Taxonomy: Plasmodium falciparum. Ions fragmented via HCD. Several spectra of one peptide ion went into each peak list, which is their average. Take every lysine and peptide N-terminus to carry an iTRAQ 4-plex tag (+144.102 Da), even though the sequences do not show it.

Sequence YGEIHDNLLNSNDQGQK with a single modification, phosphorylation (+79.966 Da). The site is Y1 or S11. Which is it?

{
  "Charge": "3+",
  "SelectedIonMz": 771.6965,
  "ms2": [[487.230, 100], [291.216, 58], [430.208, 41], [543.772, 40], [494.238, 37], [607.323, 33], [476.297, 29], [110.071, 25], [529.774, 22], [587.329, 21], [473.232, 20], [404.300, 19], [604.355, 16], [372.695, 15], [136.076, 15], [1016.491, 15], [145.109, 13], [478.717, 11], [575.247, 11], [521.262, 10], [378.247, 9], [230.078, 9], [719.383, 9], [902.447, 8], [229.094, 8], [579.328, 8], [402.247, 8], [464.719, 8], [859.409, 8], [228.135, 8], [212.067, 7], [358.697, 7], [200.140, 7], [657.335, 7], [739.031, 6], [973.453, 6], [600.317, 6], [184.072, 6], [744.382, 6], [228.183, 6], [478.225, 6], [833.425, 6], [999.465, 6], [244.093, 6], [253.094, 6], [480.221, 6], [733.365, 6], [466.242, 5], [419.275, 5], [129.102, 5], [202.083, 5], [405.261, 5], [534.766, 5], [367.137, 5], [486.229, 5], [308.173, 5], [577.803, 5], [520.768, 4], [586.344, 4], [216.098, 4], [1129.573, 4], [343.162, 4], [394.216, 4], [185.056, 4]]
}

A modification at S11 accounts for b6^2 at 430.208, b7^2 at 487.230 and b8^2 at 543.772, whereas one at Y1 does not. The location is S11: YGEIHDNLLNS(+79.97)NDQGQK.

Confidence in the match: 0.99
Labelled peaks:
487.230 → b7^2
291.216 → y1
430.208 → b6^2
543.772 → b8^2
494.238 → b3
607.323 → b4
476.297 → y3
110.071 → imm. H
587.329 → y4-NH3
604.355 → y4
372.695 → b5^2
136.076 → imm. Y
1016.491 → y8-H3PO4
145.109 → cleaved tag
478.717 → b7-NH3^2
230.078 → internal-DN
719.383 → y5
902.447 → y7-H3PO4
579.328 → a4
402.247 → y2-NH3
859.409 → b6
228.135 → internal-NL
200.140 → internal-NL-CO
657.335 → b10^2
973.453 → b7
600.317 → b9^2
744.382 → b5
478.225 → b7-H2O^2
833.425 → y6
244.093 → internal-DQ
253.094 → internal-HD
480.221 → internal-IHDN
466.242 → a3
419.275 → y2
202.083 → internal-DN-CO
534.766 → b8-H2O^2
367.137 → internal-HDN
308.173 → b1
586.344 → y4-H2O
216.098 → internal-DQ-CO
1129.573 → y9-H3PO4
343.162 → internal-DNL